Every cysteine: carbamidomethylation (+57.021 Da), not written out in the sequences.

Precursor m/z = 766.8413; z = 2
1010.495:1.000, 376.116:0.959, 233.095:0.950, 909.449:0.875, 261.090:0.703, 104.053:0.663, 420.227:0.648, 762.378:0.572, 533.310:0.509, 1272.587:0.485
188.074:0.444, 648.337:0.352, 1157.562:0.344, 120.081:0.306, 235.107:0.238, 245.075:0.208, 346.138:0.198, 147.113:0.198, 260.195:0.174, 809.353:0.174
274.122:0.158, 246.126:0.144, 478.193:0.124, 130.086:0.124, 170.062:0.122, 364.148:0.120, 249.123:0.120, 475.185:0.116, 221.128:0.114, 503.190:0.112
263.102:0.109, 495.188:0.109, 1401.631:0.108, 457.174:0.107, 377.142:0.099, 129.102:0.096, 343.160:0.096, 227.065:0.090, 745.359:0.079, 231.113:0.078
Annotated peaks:
* 147.113 = y1 +K
* 260.195 = y2 +I
* 420.227 = y3 +C
* 533.310 = y4 +L
* 648.337 = y5 +D
* 762.378 = y6 +N
* 909.449 = y7 +F
* 1010.495 = y8 +T
* 1157.562 = y9 +F
* 1272.587 = y10 +D
* 1401.631 = y11 +E
* 261.090 = b2 +ME
* 376.116 = b3 +D
* 129.102 = y1-H2O
* 130.086 = y1-NH3
* 745.359 = y6-NH3
* 233.095 = a2
* 221.128 = FT-CO internal
* 227.065 = ED-H2O internal
* 231.113 = FT-H2O internal
* 235.107 = DF-CO internal
* 245.075 = ED internal
* 246.126 = LC-CO internal
* 249.123 = FT internal
* 263.102 = DF internal
* 274.122 = LC internal
* 343.160 = NDL internal
* 346.138 = DFT-H2O internal
* 364.148 = DFT internal
* 377.142 = FND internal
* 478.193 = TFND internal
* 503.190 = NDLC internal
* 104.053 = M immonium
* 120.081 = F immonium
Match: MEDFTFNDLCIK
ID confidence: firm, 99%
Elemental formula: C67H101N15O22S2 | Theoretical neutral mass: 1531.6687 Da | Bonds covered: 11 of 11 | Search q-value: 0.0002 | Precursor neutral mass: 1531.668 Da

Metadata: The digest was prepared with trypsin. The mass spectrometer was Orbitrap Fusion Lumos.